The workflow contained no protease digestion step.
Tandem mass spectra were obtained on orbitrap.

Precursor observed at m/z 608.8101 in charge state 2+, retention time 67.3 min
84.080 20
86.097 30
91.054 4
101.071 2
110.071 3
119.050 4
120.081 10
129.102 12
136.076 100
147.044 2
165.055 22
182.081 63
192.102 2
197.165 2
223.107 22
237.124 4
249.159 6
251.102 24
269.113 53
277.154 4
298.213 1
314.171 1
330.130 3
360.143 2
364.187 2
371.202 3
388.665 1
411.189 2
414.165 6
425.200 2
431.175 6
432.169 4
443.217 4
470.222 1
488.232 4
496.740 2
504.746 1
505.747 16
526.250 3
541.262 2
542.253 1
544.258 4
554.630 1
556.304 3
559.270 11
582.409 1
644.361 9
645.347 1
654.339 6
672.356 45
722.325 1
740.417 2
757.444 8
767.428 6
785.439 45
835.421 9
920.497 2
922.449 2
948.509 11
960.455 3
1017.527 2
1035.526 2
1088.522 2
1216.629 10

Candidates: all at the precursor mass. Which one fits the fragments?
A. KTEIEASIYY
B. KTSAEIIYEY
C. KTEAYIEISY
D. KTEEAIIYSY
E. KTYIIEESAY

Pick D, KTEEAIIYSY.

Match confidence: 0.99
Peak identities:
136.076: Imm-Y
182.081: y1
269.113: y2
672.356: b6
785.439: b7
86.097: Imm-L/I
251.102: y2-H2O
84.080: Imm-K-NH3
559.270: b5
948.509: b8
644.361: a6
757.444: a7
249.159: internal-IY-CO
431.175: internal-TEEA
767.428: b7-H2O
414.165: y3-H2O
654.339: b6-H2O
277.154: internal-IY
432.169: y3
488.232: b4
330.130: internal-EEA
1017.527: b9-H2O
364.187: internal-IYS
360.143: internal-TEE
1035.526: b9
1088.522: y9
541.262: b5-H2O
314.171: internal-EAI
298.213: internal-AII
470.222: b4-H2O
542.253: b5-NH3